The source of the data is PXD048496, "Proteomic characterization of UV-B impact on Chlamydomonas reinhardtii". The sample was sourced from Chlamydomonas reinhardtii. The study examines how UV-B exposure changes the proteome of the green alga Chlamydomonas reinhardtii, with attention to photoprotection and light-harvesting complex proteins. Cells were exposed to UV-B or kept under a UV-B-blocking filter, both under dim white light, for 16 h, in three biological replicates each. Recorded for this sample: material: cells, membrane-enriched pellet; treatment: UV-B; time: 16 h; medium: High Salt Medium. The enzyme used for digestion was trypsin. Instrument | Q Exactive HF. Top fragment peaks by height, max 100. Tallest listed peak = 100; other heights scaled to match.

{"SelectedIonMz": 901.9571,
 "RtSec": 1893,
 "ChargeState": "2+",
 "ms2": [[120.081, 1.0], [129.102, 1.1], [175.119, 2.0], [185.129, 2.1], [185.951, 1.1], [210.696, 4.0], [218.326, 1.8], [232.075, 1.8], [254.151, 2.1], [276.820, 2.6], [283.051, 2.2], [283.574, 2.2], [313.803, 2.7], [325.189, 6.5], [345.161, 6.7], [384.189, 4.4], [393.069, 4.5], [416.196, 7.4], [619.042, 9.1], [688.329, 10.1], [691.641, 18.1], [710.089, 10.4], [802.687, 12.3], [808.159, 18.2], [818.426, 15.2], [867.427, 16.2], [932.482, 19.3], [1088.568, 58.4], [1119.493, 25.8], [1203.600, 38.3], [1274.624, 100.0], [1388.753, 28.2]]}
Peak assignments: y13 at 1274.624, y11 at 1088.568, y12 at 1203.600, y9 at 932.482, y8 at 818.426, b4 at 416.196, b3 at 345.161, b2 at 185.129, y1 at 175.119, internal C(cam)A at 232.075
Hits:
1) ALC(cam)AIADGVNPTTGVSTR (0.99)
Elemental formula: C74H127N23O27S | Monoisotopic mass: 1801.8992 Da | Matched intensity: 58% | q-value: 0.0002 | Precursor neutral mass: 1801.900 Da | Residues the ladder does not order: A1-L2, G8-V9, P11-T17